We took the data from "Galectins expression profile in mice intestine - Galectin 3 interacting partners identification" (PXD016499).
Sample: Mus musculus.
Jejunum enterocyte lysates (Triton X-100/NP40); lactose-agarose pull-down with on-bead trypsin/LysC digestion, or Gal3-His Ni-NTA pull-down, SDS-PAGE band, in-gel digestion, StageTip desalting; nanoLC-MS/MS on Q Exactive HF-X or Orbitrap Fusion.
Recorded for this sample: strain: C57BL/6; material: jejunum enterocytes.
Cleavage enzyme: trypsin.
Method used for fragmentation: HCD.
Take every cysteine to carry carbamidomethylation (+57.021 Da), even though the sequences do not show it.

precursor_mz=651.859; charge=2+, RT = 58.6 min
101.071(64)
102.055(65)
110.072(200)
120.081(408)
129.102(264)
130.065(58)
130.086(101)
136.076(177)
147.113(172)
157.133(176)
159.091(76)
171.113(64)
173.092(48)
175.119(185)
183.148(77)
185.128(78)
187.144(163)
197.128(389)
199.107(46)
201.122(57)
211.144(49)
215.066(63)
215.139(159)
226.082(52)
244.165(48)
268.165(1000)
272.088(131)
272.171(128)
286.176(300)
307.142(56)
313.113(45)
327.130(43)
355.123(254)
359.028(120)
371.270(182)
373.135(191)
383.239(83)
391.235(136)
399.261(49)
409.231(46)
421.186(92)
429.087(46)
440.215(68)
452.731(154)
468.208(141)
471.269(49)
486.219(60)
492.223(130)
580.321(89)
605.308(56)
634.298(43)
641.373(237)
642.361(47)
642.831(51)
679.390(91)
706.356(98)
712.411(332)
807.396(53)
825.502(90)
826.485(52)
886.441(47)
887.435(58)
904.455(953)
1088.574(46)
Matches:
1. LTAIPTTIANCK | 99%
Modifications: only the fixed ones
Molecular formula: C56H99N15O18S
Calculated mass: 1301.7013 Da
Share of listed intensity explained: 54%
Backbone bonds with an ion: 10 of 11
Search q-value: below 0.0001
Protein: PH domain leucine-rich repeat-containing protein phosphatase 2 (Phlpp2, Q8BXA7)
Species: Mus musculus
Measured neutral mass: 1301.703 Da
Residues whose order the peaks leave open: L1-T2
Annotation: [(268.165, "b3-H2O"), (904.455, "y8"), (197.128, "b2-H2O"), (286.176, "b3"), (129.102, "y1-H2O"), (157.133, "internal-AI-CO"), (147.113, "y1"), (187.144, "a2"), (215.139, "b2"), (452.731, "y8 2+"), (492.223, "y4"), (130.086, "y1-NH3"), (706.356, "y6"), (421.186, "y3"), (185.128, "internal-AI"), (183.148, "internal-IP-CO"), (171.113, "internal-PT-CO"), (887.435, "y8-NH3"), (605.308, "y5"), (307.142, "y2"), (807.396, "y7"), (211.144, "internal-IP"), (399.261, "b4"), (173.092, "internal-TA"), (886.441, "y8-H2O"), (1088.574, "y10"), (199.107, "internal-PT")]